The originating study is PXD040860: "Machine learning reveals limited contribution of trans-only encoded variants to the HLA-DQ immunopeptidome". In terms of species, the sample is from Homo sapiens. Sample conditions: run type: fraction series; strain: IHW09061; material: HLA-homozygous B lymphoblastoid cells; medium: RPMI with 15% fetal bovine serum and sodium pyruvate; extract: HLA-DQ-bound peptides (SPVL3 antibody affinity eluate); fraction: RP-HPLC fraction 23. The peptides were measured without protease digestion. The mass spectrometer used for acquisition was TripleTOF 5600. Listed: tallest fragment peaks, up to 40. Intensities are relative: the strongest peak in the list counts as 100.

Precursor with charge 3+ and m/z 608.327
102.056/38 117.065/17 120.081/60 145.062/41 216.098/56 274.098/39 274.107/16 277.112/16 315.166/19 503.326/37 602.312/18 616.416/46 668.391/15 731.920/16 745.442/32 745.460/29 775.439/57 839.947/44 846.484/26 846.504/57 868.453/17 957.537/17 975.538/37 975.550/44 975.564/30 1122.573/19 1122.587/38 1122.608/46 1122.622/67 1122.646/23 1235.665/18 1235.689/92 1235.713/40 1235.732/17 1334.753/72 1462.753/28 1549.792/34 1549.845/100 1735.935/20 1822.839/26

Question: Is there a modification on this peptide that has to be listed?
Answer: No modifications to list.

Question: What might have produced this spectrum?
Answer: SGESQVLFETEISRKL
How sure: 0.99

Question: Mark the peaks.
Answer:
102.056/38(imm. E) 117.065/17(a(2)) 120.081/60(imm. F) 145.062/41(b(2)) 216.098/56(internal SQ) 274.098/39(?) 274.107/16(b(3)) 277.112/16(?) 315.166/19(internal SQV) 503.326/37(y(4)) 602.312/18(prec-H2O 3+) 616.416/46(y(5)) 668.391/15(?) 731.920/16(y(12) 2+) 745.442/32(?) 745.460/29(y(6)) 775.439/57(y(13) 2+) 839.947/44(y(14) 2+) 846.484/26(?) 846.504/57(y(7)) 868.453/17(y(15) 2+) 957.537/17(y(8)-H2O) 975.538/37(?) 975.550/44(y(8)) 975.564/30(?) 1122.573/19(?) 1122.587/38(?) 1122.608/46(?) 1122.622/67(y(9)) 1122.646/23(?) 1235.665/18(?) 1235.689/92(y(10)) 1235.713/40(?) 1235.732/17(?) 1334.753/72(y(11)) 1462.753/28(?) 1549.792/34(?) 1549.845/100(y(13)) 1735.935/20(y(15)) 1822.839/26(?)